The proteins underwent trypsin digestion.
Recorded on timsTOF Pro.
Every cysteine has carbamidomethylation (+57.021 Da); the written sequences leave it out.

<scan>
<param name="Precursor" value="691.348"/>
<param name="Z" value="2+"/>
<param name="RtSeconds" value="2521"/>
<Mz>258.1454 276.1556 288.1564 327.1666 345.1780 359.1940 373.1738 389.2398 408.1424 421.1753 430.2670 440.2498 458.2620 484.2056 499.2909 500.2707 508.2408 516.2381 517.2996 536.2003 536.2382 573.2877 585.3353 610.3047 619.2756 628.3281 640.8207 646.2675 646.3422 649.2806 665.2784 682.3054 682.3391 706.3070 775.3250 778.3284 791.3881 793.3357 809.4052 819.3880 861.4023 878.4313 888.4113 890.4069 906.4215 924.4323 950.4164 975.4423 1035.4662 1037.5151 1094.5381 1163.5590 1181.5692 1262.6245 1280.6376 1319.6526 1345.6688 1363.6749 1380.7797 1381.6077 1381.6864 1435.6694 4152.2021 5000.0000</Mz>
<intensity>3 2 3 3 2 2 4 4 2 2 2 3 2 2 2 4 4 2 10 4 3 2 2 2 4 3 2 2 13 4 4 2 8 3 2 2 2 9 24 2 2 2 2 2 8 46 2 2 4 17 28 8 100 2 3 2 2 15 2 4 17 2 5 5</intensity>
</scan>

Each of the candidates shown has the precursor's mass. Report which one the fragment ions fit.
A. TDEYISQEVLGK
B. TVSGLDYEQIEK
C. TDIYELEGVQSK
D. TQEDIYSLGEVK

B, i.e. TVSGLDYEQIEK.

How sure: 99%
Marked peaks:
- 276.1556: y2
- 389.2398: y3
- 517.2996: y4
- 646.3422: y5
- 809.4052: y6
- 924.4323: y7
- 1037.5151: y8
- 1094.5381: y9
- 1181.5692: y10
- 1280.6376: y11
- 640.8207: y11 2+
- 288.1564: b3
- 345.1780: b4
- 458.2620: b5
- 573.2877: b6
- 258.1454: y2-H2O
- 499.2909: y4-H2O
- 500.2707: y4-NH3
- 628.3281: y5-H2O
- 791.3881: y6-H2O
- 906.4215: y7-H2O
- 1163.5590: y10-H2O
- 1262.6245: y11-H2O
- 327.1666: b4-H2O
- 440.2498: b5-H2O
- 975.4423: b9-H2O
- 430.2670: a5
- 682.3391: p-H2O 2+
- 1381.6864: p
- 373.1738: int SGLD
- 408.1424: int DYE
- 421.1753: int YEQ
- 536.2003: int DYEQ